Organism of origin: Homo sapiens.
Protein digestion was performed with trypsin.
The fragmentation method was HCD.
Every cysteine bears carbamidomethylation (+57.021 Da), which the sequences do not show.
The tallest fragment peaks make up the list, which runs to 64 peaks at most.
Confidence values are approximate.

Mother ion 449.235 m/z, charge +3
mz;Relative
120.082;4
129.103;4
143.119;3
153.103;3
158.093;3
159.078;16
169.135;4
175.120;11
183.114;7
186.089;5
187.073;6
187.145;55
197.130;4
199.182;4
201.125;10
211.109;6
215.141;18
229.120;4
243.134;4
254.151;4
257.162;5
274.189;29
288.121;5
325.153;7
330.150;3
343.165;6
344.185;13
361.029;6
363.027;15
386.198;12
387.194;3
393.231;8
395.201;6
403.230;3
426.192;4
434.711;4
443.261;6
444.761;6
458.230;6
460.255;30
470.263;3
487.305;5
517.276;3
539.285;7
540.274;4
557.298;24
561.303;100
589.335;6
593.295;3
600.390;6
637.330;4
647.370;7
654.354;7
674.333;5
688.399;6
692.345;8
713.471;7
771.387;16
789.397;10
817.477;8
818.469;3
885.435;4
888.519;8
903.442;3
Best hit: TLEVNPMTGEVR (confident)
Modifications: none; Intensity explained: 74%; Cleavages seen: 10 of 11; Neutral mass: 1344.683 Da; Order taken from the database: T1-L2
Peak assignments: 561.303: y5, 187.145: a2, 460.255: y4, 274.189: y2, 557.298: b5, 215.141: b2, 159.078: internal TG, 771.387: y7-H2O, 344.185: b3, 386.198: y7-H2O^2, 175.120: y1, 789.397: y7, 201.125: internal EV-CO, 692.345: y6, 325.153: internal EVN-H2O, 539.285: b5-H2O, 654.354: b6, 395.201: y7^2, 211.109: internal EV-H2O, 187.073: internal GE, 343.165: internal EVN, 674.333: y6-H2O, 288.121: internal TGE, 257.162: y2-NH3, 243.134: internal LE, 885.435: y8-H2O, 637.330: b6-NH3, 197.130: b2-H2O, 540.274: b5-NH3, 229.120: internal EV, 403.230: y3, 158.093: y1-NH3, 903.442: y8, 330.150: internal PMT